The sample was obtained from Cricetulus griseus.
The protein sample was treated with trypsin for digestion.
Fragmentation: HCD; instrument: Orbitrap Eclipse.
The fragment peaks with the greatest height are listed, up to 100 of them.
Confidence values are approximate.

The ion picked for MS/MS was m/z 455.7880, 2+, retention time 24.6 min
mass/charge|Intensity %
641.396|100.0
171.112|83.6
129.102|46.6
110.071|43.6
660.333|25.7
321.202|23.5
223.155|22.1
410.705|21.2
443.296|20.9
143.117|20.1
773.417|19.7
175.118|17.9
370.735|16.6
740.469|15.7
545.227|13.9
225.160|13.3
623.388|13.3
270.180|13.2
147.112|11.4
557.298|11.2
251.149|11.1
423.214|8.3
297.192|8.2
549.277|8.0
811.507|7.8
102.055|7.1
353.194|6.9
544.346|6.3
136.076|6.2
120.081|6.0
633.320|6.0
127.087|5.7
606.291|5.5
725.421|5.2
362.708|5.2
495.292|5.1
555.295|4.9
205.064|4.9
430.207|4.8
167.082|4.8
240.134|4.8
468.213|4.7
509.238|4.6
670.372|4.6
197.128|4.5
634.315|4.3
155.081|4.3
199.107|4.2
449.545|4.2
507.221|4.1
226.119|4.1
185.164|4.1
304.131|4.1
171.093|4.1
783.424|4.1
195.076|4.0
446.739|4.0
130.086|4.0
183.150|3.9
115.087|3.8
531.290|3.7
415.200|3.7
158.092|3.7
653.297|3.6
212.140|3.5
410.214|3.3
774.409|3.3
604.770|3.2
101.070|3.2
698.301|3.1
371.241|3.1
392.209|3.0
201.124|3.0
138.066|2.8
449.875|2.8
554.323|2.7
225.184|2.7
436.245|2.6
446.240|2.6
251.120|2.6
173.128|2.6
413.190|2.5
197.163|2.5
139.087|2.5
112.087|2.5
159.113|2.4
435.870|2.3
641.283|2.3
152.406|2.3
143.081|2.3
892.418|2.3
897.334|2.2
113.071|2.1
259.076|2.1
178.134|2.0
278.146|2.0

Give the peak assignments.
y1 +K at 147.112, y4 +PAK at 443.296, y5 +T at 544.346, y6 +P at 641.396, y6++ at 321.202, y7 +V at 740.469, y7++ at 370.735, y8 +A at 811.507, b2 +VA at 171.112, b3 +V at 270.180, y1-H2O at 129.102, y1-NH3 at 130.086, y6-H2O at 623.388, a2 at 143.117, internal PAK at 297.192, internal PTPAK at 495.292

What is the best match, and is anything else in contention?
VAVPTPAKK (99%)